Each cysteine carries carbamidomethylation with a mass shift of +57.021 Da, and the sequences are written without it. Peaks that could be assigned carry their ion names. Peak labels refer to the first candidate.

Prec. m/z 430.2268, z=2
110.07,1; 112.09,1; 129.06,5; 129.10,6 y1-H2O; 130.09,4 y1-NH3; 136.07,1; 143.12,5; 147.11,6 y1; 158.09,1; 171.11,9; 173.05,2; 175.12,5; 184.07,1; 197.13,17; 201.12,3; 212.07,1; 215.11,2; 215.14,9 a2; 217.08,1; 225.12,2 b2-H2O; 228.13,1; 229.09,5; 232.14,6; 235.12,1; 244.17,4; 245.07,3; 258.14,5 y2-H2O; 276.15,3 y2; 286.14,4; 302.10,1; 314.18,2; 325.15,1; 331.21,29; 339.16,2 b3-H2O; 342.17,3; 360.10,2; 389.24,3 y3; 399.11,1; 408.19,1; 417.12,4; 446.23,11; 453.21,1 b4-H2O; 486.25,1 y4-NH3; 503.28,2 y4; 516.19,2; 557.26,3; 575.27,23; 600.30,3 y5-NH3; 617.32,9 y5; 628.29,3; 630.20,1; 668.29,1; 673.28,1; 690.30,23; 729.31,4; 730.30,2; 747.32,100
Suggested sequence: EINNLEK
P(correct): 0.90
Molecular formula: C36H62N10O14
Monoisotopic mass: 858.4447 Da
Matched intensity: 16%
Neutral mass: 858.439 Da
Order taken from the database: E1-I2

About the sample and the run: The digest was prepared with trypsin. Instrument: Orbitrap Exploris 480, HCD.